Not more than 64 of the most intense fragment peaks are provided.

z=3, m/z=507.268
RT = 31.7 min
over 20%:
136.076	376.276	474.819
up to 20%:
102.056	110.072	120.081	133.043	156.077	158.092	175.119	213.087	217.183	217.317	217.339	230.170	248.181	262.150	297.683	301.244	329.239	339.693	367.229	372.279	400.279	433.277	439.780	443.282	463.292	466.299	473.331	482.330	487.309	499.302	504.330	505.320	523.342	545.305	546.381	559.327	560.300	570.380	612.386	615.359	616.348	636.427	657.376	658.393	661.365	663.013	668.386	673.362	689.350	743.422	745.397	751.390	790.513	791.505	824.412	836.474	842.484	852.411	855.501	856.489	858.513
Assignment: [+229.1629]-GIC[+57.0215]EYYEK[+229.1629], probability 99%
Chemical formula: C63[13C]8H108N12[15N]2O20S
Calculated monoisotopic mass: 1518.7794 Da
Cleavages seen: 6 of 7
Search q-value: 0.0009
Taxon: Rattus norvegicus
Precursor neutral mass: 1518.782 Da
Fragment matches: 376.276 is y1, 505.320 is y2, 668.386 is y3, 400.279 is b2, 560.300 is b3, 689.350 is b4, 852.411 is b5, 487.309 is y2-H2O, 372.279 is a2, 102.056 is imm E, 133.043 is imm C(cam), 136.076 is imm Y, 230.170 is tag ion

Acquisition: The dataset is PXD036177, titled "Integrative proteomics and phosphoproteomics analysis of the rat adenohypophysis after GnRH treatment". Taxon: Rattus norvegicus. The protease here was trypsin. The fragmentation method was HCD, and the measurements were made on Q Exactive HF.